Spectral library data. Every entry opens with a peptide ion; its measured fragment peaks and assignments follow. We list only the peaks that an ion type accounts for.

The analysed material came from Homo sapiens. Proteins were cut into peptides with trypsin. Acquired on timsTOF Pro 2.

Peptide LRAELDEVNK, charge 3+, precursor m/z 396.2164
x 261.15 i 212 assignment y2
x 313.23 i 35 assignment a3
x 341.22 i 93 assignment b3
x 360.23 i 96 assignment y3
x 452.26 i 56 assignment b4-H2O
x 470.27 i 999 assignment b4
x 489.26 i 339 assignment y4
x 555.36 i 135 assignment a5
x 583.35 i 324 assignment b5
x 586.28 i 160 assignment y5-H2O
x 604.29 i 481 assignment y5
x 698.38 i 372 assignment b6
x 717.37 i 55 assignment y6
x 809.41 i 76 assignment b7-H2O
x 827.43 i 112 assignment b7
Chance of being right: 0.99

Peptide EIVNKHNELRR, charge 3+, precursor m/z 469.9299
x 215.14 i 28 assignment a2
x 356.20 i 40 assignment y8^3
x 409.22 i 17 assignment b7-H2O^2
x 464.26 i 124 assignment prec-NH3^3
x 524.79 i 17 assignment y8-H2O^2
x 639.87 i 27 assignment y10^2
x 670.36 i 67 assignment y5-NH3
x 687.39 i 36 assignment y5
x 935.52 i 16 assignment y7-NH3
x 1049.55 i 131 assignment y8-NH3
x 1066.58 i 513 assignment y8
x 1148.62 i 267 assignment y9-NH3
x 1165.65 i 999 assignment y9
Chance of being right: 0.99

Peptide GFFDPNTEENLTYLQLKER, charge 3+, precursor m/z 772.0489
x 263.10 i 12 assignment int FD
x 352.17 i 12 assignment b3
x 410.17 i 18 assignment int FFD
x 432.25 i 16 assignment y3
x 467.20 i 35 assignment b4
x 545.34 i 21 assignment y4
x 656.37 i 17 assignment y5-NH3
x 673.39 i 38 assignment y5
x 685.27 i 15 assignment int PNTEEN
x 786.47 i 37 assignment y6
x 915.97 i 32 assignment y15-NH3^2
x 949.54 i 59 assignment y7
x 1046.51 i 16 assignment y17-H2O^2
x 1050.59 i 90 assignment y8
x 1163.68 i 21 assignment y9
x 1277.71 i 13 assignment y10
x 1406.76 i 15 assignment y11
x 1535.81 i 44 assignment y12
x 1636.84 i 61 assignment y13
x 1750.88 i 73 assignment y14
x 1830.93 i 66 assignment y15-NH3
x 1847.94 i 999 assignment y15
x 1945.92 i 27 assignment y16-NH3
x 1962.97 i 337 assignment y16
x 2110.04 i 223 assignment y17
Chance of being right: 0.99